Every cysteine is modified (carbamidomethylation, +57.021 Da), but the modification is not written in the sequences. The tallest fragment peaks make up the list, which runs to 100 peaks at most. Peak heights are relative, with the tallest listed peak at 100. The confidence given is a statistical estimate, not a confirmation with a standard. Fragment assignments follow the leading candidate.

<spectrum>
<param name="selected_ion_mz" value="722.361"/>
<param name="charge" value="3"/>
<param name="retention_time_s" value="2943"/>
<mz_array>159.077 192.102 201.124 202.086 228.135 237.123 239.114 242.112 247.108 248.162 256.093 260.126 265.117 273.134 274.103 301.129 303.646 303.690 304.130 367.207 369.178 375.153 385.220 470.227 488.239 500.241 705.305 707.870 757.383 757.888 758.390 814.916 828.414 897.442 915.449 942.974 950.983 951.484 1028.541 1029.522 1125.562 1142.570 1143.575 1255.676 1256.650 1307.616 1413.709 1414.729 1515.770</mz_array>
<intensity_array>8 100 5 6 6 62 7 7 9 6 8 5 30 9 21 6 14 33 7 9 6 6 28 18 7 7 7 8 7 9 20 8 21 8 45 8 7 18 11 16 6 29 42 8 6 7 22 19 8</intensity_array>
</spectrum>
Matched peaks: 248.16 is y2 | 385.22 is y3 | 500.24 is y4 | 757.38 is y6 | 828.41 is y7 | 915.45 is y8 | 1028.54 is y9 | 1142.57 is y10 | 1255.68 is y11 | 1413.71 is y13 | 757.89 is y14^2+ | 950.98 is y18^2+ | 265.12 is b2 | 367.21 is y3-H2O | 242.11 is y4-NH3^2+ | 897.44 is y8-H2O | 1125.56 is y10-NH3 | 247.11 is b2-H2O | 304.13 is b3-H2O | 237.12 is a2 | 159.08 is internal-TG | 201.12 is internal-LS | 228.14 is internal-LN | 239.11 is internal-HT | 256.09 is internal-GTD-H2O | 274.10 is internal-GTD
Match: YTGTDLTGTLNLSAEKDHTK
Conf.: very high
Modifications: none | Chemical formula: C92H149N25O35 | Calculated mass: 2164.0648 Da | Intensity explained: 51% | Bond coverage: 12 of 19 | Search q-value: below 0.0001 | Species: Streptococcus mutans | Neutral mass: 2164.061 Da | Residues whose order the peaks leave open: Y1-T2, G3-L6, G8-T9, E15-K16, T19-K20

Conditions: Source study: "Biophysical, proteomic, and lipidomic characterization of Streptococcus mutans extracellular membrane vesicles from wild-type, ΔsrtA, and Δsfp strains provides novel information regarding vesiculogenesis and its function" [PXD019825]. Organism of origin: Streptococcus mutans serotype C. The proteins had been digested by trypsin. The mass spectrometer was Q Exactive HF.